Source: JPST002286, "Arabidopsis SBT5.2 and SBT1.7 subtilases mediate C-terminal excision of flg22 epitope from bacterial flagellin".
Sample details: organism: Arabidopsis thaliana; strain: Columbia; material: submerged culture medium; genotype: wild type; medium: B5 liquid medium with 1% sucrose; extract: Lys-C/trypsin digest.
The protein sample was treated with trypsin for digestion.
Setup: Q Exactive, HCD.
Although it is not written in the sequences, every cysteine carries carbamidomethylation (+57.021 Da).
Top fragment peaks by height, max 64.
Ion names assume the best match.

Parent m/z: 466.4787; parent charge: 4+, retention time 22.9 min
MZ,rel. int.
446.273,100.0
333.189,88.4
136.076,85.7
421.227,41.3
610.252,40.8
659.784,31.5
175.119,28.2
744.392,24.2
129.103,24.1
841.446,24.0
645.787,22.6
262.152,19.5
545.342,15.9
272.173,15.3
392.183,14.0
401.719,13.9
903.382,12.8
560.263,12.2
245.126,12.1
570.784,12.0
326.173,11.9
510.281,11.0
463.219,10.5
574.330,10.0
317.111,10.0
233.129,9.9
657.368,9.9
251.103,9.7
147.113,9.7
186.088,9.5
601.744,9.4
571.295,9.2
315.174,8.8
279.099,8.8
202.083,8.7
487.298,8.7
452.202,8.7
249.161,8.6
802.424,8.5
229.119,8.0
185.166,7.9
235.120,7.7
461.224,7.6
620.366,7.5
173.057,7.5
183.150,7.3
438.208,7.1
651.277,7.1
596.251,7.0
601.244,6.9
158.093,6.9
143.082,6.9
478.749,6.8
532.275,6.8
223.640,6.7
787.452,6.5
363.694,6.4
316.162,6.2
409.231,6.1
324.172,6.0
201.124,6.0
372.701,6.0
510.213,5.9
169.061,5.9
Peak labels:
175.119,y1
272.173,y2
409.231,y3
510.281,y4
324.172,y5^2+
744.392,y6
372.701,y6^2+
841.446,y7
421.227,y7^2+
570.784,y10^2+
438.208,y15^4+
229.119,b2
392.183,b3
463.219,b4
158.093,y1-NH3
363.694,y6-H2O^2+
201.124,a2
136.076,immonium Y
ID: IDYAPYGQNPPHTHPR
Posterior probability: 0.99
PTMs: none
Chemical formula: C84H119N25O24
Calculated monoisotopic mass: 1861.8860 Da
Precursor error: -0.2 ppm
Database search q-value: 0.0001
Observed mass: 1861.886 Da
Probably mixed in: SNDPHGLHCSGGVVLASR [z=4] - b2 202.083, y2 262.152, b3 317.111, y3 333.189, y4 446.273, y5 545.342